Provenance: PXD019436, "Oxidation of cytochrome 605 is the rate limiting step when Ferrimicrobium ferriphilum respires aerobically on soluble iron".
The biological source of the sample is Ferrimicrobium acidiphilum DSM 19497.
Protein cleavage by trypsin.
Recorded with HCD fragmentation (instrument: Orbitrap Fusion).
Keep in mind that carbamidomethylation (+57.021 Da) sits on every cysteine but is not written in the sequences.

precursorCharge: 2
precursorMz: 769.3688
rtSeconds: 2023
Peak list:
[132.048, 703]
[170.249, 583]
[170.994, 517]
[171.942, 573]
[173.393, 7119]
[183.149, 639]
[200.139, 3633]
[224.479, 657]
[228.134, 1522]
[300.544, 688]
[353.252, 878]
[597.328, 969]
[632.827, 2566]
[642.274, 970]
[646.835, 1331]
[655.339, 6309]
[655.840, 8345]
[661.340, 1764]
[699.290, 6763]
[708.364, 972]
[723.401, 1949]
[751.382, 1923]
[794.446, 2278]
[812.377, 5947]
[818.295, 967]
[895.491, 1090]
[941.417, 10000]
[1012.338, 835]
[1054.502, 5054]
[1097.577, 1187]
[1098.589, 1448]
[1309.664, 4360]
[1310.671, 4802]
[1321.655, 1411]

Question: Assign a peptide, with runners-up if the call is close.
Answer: SEGPLLEIGSYCGR [confident]

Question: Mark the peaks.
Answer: b6 (597.328), y11++ (632.827), y5 (642.274), y12++ (661.340), y6 (699.290), b7-H2O (708.364), y7 (812.377), y8 (941.417), y9 (1054.502), y12 (1321.655)

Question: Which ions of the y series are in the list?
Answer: y5, y6, y7, y8, y9, y11 and y12.

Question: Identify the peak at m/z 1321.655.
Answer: Ion: y12. m/z: 1321.655. Corresponds to the last 12 residues (GPLLEIGSYCGR), charge 1+.